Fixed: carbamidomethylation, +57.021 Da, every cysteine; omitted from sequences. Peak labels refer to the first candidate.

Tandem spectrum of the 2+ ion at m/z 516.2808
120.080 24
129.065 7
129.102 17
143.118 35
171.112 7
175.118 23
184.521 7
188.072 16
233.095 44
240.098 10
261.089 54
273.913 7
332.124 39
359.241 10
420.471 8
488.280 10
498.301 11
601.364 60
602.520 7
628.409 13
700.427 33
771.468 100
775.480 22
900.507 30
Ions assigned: internal AV-CO = 143.118 | internal AV = 171.112 | y1 = 175.118 | a2 = 233.095 | b2 = 261.089 | b3 = 332.124 | y3 = 359.241 | y4 = 488.280 | y5 = 601.364 | y6 = 700.427 | y7 = 771.468 | y8 = 900.507
Sequence: MEAVLEAIR
Assignment confidence: 99%
Other possibilities: none found
Modified residues: none
Explained intensity: 75%
Bond coverage: 7 of 8
Protein: Uncharacterized protein T09B9.4 (T09B9.4, Q09350)
Observed mass: 1030.547 Da
Residues the ladder does not order: A7-I8

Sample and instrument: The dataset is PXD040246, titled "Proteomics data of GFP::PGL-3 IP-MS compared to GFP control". Species: Caenorhabditis elegans. Experimental condition: material: embryos; treatment: heat stress (26 °C); extract: GFP-Trap immunoprecipitation. Proteins were cut into peptides with trypsin. Recorded with HCD fragmentation (instrument: Orbitrap Exploris 480).